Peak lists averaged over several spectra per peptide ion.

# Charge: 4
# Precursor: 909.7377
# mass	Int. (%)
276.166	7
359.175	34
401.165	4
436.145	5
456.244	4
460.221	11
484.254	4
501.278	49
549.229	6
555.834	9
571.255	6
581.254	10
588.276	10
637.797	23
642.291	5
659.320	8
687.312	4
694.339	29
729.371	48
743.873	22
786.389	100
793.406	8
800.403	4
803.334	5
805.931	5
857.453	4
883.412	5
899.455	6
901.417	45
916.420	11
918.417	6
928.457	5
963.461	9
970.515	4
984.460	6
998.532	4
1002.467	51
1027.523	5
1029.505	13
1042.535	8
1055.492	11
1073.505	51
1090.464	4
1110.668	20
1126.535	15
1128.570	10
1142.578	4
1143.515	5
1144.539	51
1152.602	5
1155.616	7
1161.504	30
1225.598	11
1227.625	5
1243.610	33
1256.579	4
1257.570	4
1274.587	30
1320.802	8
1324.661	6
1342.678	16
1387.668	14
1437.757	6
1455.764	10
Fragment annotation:
1110.67 y11
555.83 y11^2
1320.80 y13
456.24 b4
805.93 b15^2
Peptide matches:
#1 LNVEPGKLNEAFINAMAEIC(cam)TPLPGAVSLLNAIR (doubtful, 35%)
#2 DWWQPTKANFFGHLKKPQIIAALNEAGLSGAAR (doubtful, 25%)

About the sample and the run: Sample source (organism): Escherichia coli. Precursors were fragmented using HCD.